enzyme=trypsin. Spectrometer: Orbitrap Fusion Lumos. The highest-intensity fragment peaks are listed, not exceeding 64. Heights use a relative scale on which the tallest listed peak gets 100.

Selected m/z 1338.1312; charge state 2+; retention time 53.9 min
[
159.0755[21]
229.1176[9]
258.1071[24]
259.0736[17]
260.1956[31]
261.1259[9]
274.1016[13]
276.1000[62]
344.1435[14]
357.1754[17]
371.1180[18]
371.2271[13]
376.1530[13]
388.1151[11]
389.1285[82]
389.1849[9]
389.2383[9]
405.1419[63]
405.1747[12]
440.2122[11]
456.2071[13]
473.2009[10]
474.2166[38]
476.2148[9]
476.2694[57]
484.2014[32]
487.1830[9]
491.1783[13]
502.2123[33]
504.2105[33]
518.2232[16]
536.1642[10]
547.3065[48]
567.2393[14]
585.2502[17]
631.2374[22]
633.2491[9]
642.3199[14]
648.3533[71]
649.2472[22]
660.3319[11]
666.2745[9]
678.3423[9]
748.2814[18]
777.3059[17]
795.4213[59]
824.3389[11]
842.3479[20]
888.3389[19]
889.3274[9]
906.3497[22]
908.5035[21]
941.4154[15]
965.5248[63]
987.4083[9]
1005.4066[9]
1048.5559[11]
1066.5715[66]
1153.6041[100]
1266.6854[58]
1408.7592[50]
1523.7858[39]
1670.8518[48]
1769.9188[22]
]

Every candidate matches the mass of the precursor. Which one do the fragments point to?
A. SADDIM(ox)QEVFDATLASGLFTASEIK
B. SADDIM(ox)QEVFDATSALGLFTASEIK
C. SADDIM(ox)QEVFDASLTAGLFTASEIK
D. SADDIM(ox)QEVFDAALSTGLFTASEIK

Which one? D, SADDIM(ox)QEVFDAALSTGLFTASEIK. Per candidate, the matched b and y ions number 20 for A, 20 for B, 20 for C and 23 for D.

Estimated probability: 0.99
Ion assignments: {"y11": 1153.6041, "b4": 389.1285, "y6": 648.3533, "y10": 1066.5715, "int(M(ox)QE)": 405.1419, "y9": 965.5248, "int(M(ox)Q)": 276.1000, "y7": 795.4213, "y12": 1266.6854, "y4": 476.2694, "y14": 1408.7592, "y16": 1670.8518, "y5": 547.3065, "y15": 1523.7858, "a5": 474.2166, "int(DIM(ox)Q)": 504.2105, "b5": 502.2123, "b5-H2O": 484.2014, "y2": 260.1956, "int(QE)": 258.1071, "y17": 1769.9188, "b6": 649.2472, "b8": 906.3497, "b6-H2O": 631.2374, "y8": 908.5035, "b2": 159.0755, "b8-CH4SO": 842.3479, "b8-H2O": 888.3389, "b4-H2O": 371.1180, "b6-CH4SO": 585.2502, "int(QEV)": 357.1754, "b7": 777.3059, "int(IM(ox)QE)": 518.2232, "b9-CH4SO": 941.4154, "int(DDI)": 344.1435, "b3": 274.1016, "y3-H2O": 371.2271, "int(DIM(ox))": 376.1530, "int(DDIM(ox))": 491.1783, "int(FDAA)": 405.1747, "y10-H2O": 1048.5559, "y3": 389.2383, "b9-H2O": 987.4083, "b9": 1005.4066, "b8-NH3": 889.3274, "int(IM(ox))": 261.1259, "int(IM(ox)Q)": 389.1849, "int(DI)": 229.1176}